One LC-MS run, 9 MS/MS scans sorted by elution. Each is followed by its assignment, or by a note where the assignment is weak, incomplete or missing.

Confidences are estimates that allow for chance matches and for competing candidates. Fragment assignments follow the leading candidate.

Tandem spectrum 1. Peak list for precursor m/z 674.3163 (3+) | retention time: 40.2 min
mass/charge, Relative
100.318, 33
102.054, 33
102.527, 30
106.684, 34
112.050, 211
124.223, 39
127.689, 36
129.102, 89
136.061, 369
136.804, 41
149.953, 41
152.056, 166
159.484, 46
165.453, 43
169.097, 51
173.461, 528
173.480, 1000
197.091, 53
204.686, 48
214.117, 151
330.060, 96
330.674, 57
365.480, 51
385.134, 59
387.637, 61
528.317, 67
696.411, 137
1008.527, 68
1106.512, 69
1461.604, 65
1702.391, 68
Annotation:
b2: 214.117
y7: 696.411
y1-H2O: 129.102
y10: 1106.512
y10-H3PO4: 1008.527
y5: 528.317
b2-NH3: 197.091
imm. E: 102.054
Candidate sequences: {"VNLEESSGVENS[+79.9663]PAGARPK": "55%"}

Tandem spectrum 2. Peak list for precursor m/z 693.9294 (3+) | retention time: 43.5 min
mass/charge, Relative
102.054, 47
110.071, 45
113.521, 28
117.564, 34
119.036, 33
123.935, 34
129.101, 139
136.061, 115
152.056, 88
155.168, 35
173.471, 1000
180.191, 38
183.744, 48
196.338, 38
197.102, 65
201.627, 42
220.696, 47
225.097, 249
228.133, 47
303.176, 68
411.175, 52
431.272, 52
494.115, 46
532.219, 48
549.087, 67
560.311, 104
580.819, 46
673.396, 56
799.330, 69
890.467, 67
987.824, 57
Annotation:
b2: 225.097
y5: 560.311
y3: 303.176
a2: 197.102
y6: 673.396
b3: 411.175
y4: 431.272
imm. E: 102.054
imm. H: 110.071
Candidate sequences: {"SHWDDSTS[+79.9663]DS[+79.9663]ELEKGAR": "25%", "SHWDDS[+79.9663]TS[+79.9663]DSELEKGAR": "20%", "SHWDDS[+79.9663]TSDS[+79.9663]ELEKGAR": "15%", "SHWDDST[+79.9663]S[+79.9663]DSELEKGAR": "10%"}
The site of the modification is ambiguous.

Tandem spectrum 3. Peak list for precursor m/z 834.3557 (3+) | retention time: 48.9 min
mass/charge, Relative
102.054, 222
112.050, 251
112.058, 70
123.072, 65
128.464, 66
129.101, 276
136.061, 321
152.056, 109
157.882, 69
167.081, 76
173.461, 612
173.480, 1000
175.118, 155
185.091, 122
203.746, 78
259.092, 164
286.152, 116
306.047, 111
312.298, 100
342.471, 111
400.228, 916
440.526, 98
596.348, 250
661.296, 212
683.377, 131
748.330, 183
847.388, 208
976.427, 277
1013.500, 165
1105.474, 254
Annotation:
y3: 400.228
b8: 976.427
b9: 1105.474
y5: 596.348
imm. E: 102.054
b5: 661.296
b7: 847.388
b6: 748.330
y9: 1013.500
internal EE: 259.092
y1: 175.118
y6: 683.377
internal SP: 185.091
b2: 286.152
internal SP-H2O: 167.081
Candidate sequences: {"REPYDSVEESS[+79.9663]ESENSPVPQR": "50%", "REPYDSVEES[+79.9663]SESENSPVPQR": "40%"}
The site of the modification is ambiguous.

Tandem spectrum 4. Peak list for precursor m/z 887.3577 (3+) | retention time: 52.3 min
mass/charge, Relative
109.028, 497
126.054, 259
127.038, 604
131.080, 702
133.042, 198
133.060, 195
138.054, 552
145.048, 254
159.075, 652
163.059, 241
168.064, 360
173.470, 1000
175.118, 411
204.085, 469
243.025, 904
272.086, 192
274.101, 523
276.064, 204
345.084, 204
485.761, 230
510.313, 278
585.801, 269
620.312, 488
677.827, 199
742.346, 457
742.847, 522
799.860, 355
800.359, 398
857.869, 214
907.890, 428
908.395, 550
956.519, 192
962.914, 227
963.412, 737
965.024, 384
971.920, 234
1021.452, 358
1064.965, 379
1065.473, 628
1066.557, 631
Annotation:
a2: 131.080
b2: 159.075
y18-H3PO4++ iso1: 1065.473
y15-H3PO4++ iso1: 908.395
b3: 274.101
y12-H3PO4++ iso1: 742.847
y10-H3PO4++: 620.312
y12-H3PO4++: 742.346
y15-H3PO4++: 907.890
y1: 175.118
y13-H3PO4++ iso1: 800.359
y18-H3PO4++: 1064.965
y17-H3PO4++: 1021.452
y13-H3PO4++: 799.860
y4-NH3: 510.313
y9++: 585.801
y16-H3PO4++: 971.920
y7++: 485.761
y11-H3PO4++: 677.827
imm. C(cam): 133.042
Candidate sequences: {"SADC[+57.0215]SVQTDDEDS[+79.9663]AEWEQPVRR": "99%"}
Modifications: carbamidomethylation on C4 and phosphorylation on S13

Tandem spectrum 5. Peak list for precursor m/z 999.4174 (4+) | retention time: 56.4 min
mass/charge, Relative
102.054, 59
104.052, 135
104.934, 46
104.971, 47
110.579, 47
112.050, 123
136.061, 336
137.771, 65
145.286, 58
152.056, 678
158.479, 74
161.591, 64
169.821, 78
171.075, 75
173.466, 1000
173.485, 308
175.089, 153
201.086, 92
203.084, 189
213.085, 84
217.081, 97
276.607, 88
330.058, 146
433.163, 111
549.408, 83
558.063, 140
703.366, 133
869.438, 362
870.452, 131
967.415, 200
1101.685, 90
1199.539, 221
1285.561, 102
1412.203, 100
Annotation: -
Candidate sequences: not identified

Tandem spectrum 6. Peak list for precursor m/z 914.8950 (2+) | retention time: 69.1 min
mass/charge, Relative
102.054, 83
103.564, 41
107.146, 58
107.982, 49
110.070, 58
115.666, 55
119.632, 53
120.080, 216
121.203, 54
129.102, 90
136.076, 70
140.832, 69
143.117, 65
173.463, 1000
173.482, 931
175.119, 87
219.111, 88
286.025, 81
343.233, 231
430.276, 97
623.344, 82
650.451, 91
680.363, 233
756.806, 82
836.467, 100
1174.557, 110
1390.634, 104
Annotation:
y8: 680.363
imm. F: 120.080
y10: 836.467
y1-H2O: 129.102
b2: 219.111
imm. E: 102.054
y7: 623.344
Candidate sequences: {"FAFSS[+79.9663]EDEGVGPGPAGPK": "30%", "FAFS[+79.9663]SEDEGVGPGPAGPK": "25%"}
The site of the modification is ambiguous.

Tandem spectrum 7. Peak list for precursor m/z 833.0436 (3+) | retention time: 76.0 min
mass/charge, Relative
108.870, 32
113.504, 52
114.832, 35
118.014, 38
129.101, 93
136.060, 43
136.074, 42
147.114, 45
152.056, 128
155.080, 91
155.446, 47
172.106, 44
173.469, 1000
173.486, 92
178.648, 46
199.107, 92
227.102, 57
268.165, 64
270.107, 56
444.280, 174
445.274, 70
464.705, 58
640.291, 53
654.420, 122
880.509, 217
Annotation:
y8: 880.509
y4: 444.280
y6: 654.420
y1-H2O: 129.101
y1: 147.114
Candidate sequences: {"KGS[+79.9663]SEES[+79.9663]LGEDPGLAPEPLPTVK": "20%", "KGS[+79.9663]S[+79.9663]EESLGEDPGLAPEPLPTVK": "20%", "KGSS[+79.9663]EES[+79.9663]LGEDPGLAPEPLPTVK": "20%"}
The site of the modification is ambiguous.

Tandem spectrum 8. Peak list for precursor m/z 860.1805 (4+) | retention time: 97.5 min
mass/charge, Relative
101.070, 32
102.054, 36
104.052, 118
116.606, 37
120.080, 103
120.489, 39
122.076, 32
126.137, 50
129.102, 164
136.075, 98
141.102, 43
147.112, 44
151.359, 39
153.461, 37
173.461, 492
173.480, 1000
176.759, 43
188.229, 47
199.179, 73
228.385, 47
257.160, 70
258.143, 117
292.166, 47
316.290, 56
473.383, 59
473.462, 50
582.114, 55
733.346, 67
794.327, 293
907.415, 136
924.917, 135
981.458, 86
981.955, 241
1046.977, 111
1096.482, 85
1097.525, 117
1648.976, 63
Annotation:
y7: 794.327
y1-H2O: 129.102
y8: 907.415
b17++: 924.917
imm. M: 104.052
y2-NH3: 258.143
b19++: 1046.977
b18++: 981.458
y2-H2O: 257.160
y1: 147.112
imm. E: 102.054
imm. Q: 101.070
Candidate sequences: {"VDSDKEDDITELKTGSDLMVLLLLGDESMQK": "60%"}

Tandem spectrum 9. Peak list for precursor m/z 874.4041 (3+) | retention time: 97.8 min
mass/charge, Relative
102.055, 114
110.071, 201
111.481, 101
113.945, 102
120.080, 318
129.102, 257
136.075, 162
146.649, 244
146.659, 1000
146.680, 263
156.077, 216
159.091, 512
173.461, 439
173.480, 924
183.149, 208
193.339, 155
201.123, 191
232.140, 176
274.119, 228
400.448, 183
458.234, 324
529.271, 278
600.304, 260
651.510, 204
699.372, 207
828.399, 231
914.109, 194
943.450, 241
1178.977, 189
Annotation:
y4: 458.234
y5: 529.271
y6: 600.304
y9: 943.450
y7: 699.372
y2: 232.140
imm. E: 102.055
Candidate sequences: {"TGLC[+57.0215]S[+79.9663]PEDNSLTPLLDEVAAPEGR": "40%", "TGLC[+57.0215]SPEDNSLT[+79.9663]PLLDEVAAPEGR": "35%", "TGLC[+57.0215]SPEDNS[+79.9663]LTPLLDEVAAPEGR": "5%"}
The site of the modification is ambiguous.

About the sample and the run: Organism(s): Homo sapiens. Phosphoproteome map of neuroanatomical regions of the human brain, comparing left and right hemispheres and regions. Tissue from each region and hemisphere was phospho-enriched and analysed by label-free LC-MS/MS. The sample: material: brain, frontal cortex; hemisphere: left; extract: TiO2 phosphopeptide enrichment. Proteins were proteolysed with trypsin. Tandem mass spectra were obtained on Orbitrap Fusion by means of HCD fragmentation.